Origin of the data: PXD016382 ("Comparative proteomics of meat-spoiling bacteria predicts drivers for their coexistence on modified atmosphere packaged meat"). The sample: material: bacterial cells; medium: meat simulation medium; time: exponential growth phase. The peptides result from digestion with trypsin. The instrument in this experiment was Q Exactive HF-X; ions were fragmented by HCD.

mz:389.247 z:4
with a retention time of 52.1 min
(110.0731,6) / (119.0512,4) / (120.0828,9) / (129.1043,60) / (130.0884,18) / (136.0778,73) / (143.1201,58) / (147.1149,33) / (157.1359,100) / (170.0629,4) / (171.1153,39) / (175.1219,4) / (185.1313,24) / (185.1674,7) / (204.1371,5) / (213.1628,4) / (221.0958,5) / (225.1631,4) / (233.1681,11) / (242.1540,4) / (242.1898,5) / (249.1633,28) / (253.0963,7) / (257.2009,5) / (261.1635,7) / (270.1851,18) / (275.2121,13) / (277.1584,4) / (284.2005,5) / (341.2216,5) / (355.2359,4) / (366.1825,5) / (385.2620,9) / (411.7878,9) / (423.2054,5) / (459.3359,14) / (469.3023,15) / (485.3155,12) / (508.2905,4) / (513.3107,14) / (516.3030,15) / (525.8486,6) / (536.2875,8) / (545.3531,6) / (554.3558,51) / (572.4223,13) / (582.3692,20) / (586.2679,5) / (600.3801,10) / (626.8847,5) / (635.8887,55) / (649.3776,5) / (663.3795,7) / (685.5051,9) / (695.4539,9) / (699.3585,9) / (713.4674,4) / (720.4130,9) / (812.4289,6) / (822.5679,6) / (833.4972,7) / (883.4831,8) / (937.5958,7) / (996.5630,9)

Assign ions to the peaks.
y1 +K 147.1149
y2 +K 275.2121
y4 +AL 459.3359
y5 +I 572.4223
y6 +L 685.5051
y7 +H 822.5679
y7 2+ 411.7878
y8 +D 937.5958
y8 2+ 469.3023
y9 2+ +I 525.8486
y10 2+ +G 554.3558
y11 2+ +Y 635.8887
b2 +VA 171.1153
b3 +L 284.2005
y1-H2O 129.1043
y1-NH3 130.0884
y2-H2O 257.2009
y10-H2O 2+ 545.3531
y11-H2O 2+ 626.8847
a2 143.1201
int(AL-CO) 157.1359
int(AL) 185.1313
int(YG) 221.0958
int(LK) 242.1898
int(LY-CO) 249.1633
int(DH) 253.0963
int(LY) 277.1584
int(IDH) 366.1825
int(GIDH) 423.2054
immonium H 110.0731
immonium Y 136.0778

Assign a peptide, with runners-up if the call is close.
{"VALYGIDHLIALKK": "firm"}

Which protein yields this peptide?
Formate acetyltransferase (pflB, A0A2X0QM41, Brochothrix thermosphacta), residues 190 to 203 (other genes whose proteins hold it: 1).